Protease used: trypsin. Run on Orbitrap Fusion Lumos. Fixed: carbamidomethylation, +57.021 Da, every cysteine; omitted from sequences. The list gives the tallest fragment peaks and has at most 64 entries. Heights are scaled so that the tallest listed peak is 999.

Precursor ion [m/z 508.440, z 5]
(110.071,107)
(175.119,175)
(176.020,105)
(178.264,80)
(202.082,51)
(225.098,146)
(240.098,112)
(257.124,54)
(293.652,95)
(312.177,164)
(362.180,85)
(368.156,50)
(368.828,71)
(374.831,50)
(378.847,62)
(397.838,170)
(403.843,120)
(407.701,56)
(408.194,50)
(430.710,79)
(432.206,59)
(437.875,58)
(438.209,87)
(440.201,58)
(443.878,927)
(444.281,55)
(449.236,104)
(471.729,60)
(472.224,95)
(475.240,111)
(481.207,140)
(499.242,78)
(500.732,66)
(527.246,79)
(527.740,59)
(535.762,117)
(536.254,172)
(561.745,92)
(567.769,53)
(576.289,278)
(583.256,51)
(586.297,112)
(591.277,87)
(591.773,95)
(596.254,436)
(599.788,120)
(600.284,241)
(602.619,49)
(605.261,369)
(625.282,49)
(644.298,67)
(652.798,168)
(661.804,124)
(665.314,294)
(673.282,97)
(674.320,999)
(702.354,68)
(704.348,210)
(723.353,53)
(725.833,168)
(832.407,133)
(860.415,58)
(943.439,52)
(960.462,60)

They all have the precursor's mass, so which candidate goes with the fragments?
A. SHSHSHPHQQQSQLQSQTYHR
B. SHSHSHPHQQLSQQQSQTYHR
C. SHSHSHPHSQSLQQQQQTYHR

Final answer: C, SHSHSHPHSQSLQQQQQTYHR. Matched b and y ion counts: 7 for A, 7 for B and 15 for C.

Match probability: 99%
Peak annotations:
* 110.071 = H immonium
* 175.119 = y1
* 225.098 = b2
* 257.124 = int. QQ
* 312.177 = y2
* 374.831 = b10+++
* 403.843 = b11+++
* 407.701 = y6-H2O++
* 408.194 = y6-NH3++
* 471.729 = y7-H2O++
* 472.224 = y7-NH3++
* 475.240 = y3
* 535.762 = y8-H2O++
* 536.254 = y8-NH3++
* 561.745 = b10++
* 576.289 = y4
* 596.254 = b11-H2O++
* 599.788 = y9-H2O++
* 600.284 = y9-NH3++
* 605.261 = b11++
* 652.798 = b12-H2O++
* 661.804 = b12++
* 673.282 = b6
* 704.348 = y5
* 725.833 = b13++
* 832.407 = y6
* 943.439 = y7-NH3
* 960.462 = y7